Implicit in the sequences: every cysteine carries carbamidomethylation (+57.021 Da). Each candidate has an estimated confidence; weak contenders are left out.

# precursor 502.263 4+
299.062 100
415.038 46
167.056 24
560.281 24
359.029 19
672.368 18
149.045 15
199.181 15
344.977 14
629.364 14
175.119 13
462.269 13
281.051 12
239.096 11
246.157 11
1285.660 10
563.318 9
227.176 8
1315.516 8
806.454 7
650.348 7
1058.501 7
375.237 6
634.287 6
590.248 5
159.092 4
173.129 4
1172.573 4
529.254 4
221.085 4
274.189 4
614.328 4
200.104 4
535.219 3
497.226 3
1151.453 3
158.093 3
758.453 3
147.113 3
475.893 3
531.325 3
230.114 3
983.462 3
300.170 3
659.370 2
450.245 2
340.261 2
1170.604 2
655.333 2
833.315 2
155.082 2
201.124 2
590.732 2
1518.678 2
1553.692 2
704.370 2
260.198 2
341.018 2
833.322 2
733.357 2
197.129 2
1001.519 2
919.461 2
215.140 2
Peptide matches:
#1 ILILHADHEQN[+0.9840]ASTSTVR - 85%
#2 ILILHADHEQ[+0.9840]NASTSTVR - 10%
PTMs: deamidation on N11
Molecular formula: C85H140N26O30
Bonds covered: 10 of 17
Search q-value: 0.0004
Fragment ions (best match):
ion	m/z
a(2)	199.18
y(1)	175.12
y(4)	462.27
b(11)	1285.66
y(5)	563.32
b(2)	227.18
y(6)	650.35
y(3)	375.24
y(2)	274.19
y(1)-NH3	158.09
b(7)-H2O	758.45
b(3)	340.26
y(14)	1553.69

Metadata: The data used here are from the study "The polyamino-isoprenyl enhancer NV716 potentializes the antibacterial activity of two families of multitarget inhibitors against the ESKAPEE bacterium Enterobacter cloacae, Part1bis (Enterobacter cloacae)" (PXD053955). Organism of origin: Enterobacter cloacae. Recorded for this sample: strain: ATCC 23355; material: cell lysate; extract: streptavidin enrichment of click-labelled proteins. The peptides come from proteins digested with trypsin. Data were collected on Q Exactive Plus. Where isotope peaks gave a fragment's charge, it was converted to its singly charged m/z.